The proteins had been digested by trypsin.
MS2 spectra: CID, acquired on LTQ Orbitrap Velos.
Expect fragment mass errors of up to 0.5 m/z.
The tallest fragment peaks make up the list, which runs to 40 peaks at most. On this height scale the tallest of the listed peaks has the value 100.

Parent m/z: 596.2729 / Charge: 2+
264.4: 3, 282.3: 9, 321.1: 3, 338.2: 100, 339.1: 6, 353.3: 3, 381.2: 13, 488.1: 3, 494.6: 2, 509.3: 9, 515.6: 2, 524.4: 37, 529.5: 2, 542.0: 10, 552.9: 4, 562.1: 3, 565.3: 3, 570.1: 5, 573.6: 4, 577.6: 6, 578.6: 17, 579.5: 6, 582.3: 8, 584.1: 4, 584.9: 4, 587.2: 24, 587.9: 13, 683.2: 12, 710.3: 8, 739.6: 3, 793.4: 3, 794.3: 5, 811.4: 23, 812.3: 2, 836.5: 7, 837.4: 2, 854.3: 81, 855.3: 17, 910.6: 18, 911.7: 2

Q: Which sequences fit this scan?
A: SGHVQTEDYR
Estimated probability: 99%

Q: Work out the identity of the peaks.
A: {"y2": 338.2, "y4": 582.3, "y5": 683.2, "y6": 811.4, "y7": 910.6, "y8^2": 524.4, "y9^2": 552.9, "b3": 282.3, "b4": 381.2, "b5": 509.3, "b8": 854.3, "y4-NH3": 565.3, "y6-H2O": 793.4, "y6-NH3": 794.3, "b8-H2O": 836.5, "a4": 353.3, "prec-H2O^2": 587.2, "y6 iso1": 812.3, "b8 iso1": 855.3, "y7 iso1": 911.7}

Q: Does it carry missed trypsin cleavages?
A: No.

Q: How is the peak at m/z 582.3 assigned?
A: Ion y4 is the peak at m/z 582.3: the last 4 residues (EDYR), charge 1+.

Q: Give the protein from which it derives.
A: rhamnogalacturonan endolyase (BN1723_003773, A0A0G4M9T4), residues 262 to 271; the same sequence is also encoded elsewhere (other genes: 1).